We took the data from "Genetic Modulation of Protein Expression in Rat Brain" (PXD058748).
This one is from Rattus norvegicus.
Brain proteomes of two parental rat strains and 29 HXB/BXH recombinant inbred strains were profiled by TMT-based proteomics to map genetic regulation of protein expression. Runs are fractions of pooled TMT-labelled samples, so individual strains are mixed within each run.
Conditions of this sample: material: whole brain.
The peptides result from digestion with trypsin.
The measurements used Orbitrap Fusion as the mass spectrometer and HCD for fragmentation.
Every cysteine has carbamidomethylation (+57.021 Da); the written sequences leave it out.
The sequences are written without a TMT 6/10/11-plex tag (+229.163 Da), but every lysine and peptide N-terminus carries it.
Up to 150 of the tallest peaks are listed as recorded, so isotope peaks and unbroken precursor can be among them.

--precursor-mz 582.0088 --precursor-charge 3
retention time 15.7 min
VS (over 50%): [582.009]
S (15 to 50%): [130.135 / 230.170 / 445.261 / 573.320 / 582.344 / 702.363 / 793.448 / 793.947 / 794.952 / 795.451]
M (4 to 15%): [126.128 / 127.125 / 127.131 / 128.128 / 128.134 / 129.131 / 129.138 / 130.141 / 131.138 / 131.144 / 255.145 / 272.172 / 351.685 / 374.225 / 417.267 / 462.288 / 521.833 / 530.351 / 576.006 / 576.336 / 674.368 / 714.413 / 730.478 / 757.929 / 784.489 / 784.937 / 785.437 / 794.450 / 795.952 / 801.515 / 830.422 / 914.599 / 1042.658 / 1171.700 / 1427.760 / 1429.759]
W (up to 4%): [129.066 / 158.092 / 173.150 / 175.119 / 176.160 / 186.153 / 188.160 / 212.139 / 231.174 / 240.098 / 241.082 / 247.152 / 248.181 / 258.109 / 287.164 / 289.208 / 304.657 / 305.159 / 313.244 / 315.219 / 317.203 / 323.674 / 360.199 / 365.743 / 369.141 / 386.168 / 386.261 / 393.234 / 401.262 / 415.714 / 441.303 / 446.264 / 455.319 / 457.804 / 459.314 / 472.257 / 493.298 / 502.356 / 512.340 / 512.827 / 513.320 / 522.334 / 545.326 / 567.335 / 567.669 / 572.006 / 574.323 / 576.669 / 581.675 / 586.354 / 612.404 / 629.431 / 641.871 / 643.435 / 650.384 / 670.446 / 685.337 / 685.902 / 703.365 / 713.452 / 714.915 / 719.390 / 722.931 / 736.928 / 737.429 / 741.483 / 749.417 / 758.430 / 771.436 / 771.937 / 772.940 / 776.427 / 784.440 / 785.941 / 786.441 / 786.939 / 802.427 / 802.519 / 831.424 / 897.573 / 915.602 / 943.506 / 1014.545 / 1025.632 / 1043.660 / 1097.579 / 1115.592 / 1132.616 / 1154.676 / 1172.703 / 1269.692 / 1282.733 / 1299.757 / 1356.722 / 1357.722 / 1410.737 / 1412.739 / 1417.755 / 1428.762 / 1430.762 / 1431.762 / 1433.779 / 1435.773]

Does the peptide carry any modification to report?
No modification to report.

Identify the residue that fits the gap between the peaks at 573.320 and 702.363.
The gap amounts to 129.043; the matching residue is glutamate (E) at residue mass 129.043.

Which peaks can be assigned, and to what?
175.12 -> y1 +R, 272.17 -> y2 +P, 629.43 -> y3 +K, 315.22 -> y3(2+), 730.48 -> y4 +T, 365.74 -> y4(2+), 801.52 -> y5 +A, 401.26 -> y5(2+), 914.60 -> y6 +L, 457.80 -> y6(2+), 1042.66 -> y7 +Q, 521.83 -> y7(2+), 1171.70 -> y8 +E, 586.35 -> y8(2+), 1299.76 -> y9 +Q, 650.38 -> y9(2+), 685.90 -> y10(2+) +A, 714.41 -> y11(2+) +G, 317.20 -> b1 +S, 374.23 -> b2 +G, 445.26 -> b3 +A, 573.32 -> b4 +Q, 702.36 -> b5 +E, 830.42 -> b6 +Q, 943.51 -> b7 +L, 1014.55 -> b8 +A, 1115.59 -> b9 +T, 736.93 -> b10(2+) +K, 158.09 -> y1-17, 255.15 -> y2-17, 612.40 -> y3-17, 713.45 -> y4-17, 784.49 -> y5-17, 897.57 -> y6-17, 1025.63 -> y7-17, 512.83 -> y7-18(2+), 513.32 -> y7-17(2+), 1154.68 -> y8-17, 1282.73 -> y9-17, 641.87 -> y9-17(2+), 685.34 -> b5-17, 1097.58 -> b9-18, 289.21 -> a1, 417.27 -> a3, 545.33 -> a4, 674.37 -> a5, 802.43 -> a6, 576.01 -> p-18(3+), 582.01 -> p(3+), 129.07 -> int(GA), 240.10 -> int(QE-18), 258.11 -> int(QE), 386.17 -> int(QEQ), 441.30 -> int(TK-18), 455.32 -> int(KP), 459.31 -> int(TK), 512.34 -> int(ATK-18), 530.35 -> int(ATK), 643.44 -> int(LATK), 230.17 -> whole tag, 126.13 -> reporter, 127.13 -> reporter, 127.13 -> reporter, 128.13 -> reporter, 128.13 -> reporter, 129.13 -> reporter, 129.14 -> reporter, 130.14 -> reporter, 130.14 -> reporter, 131.14 -> reporter, 131.14 -> reporter, 231.17 -> whole tag isotope, 446.26 -> b3 isotope, 522.33 -> y7(2+) isotope, 574.32 -> b4 isotope, 576.34 -> p-18(3+) isotope, 576.67 -> p-18(3+) 2nd isotope, 582.34 -> p(3+) isotope, 703.37 -> b5 isotope, 714.92 -> y11(2+) isotope, 737.43 -> b10(2+) isotope, 802.52 -> y5 isotope, 831.42 -> b6 isotope, 915.60 -> y6 isotope, 1043.66 -> y7 isotope, 1172.70 -> y8 isotope

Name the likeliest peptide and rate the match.
SGAQEQLATKPR, 99%

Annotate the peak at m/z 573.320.
For m/z 573.320, the assignment is b4: the first 4 residues (SGAQ), charge 1+.

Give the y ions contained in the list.
y1, y2, y3, y4, y5, y6, y7, y8, y9, y10 and y11.

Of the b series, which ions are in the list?
b1, b2, b3, b4, b5, b6, b7, b8, b9 and b10.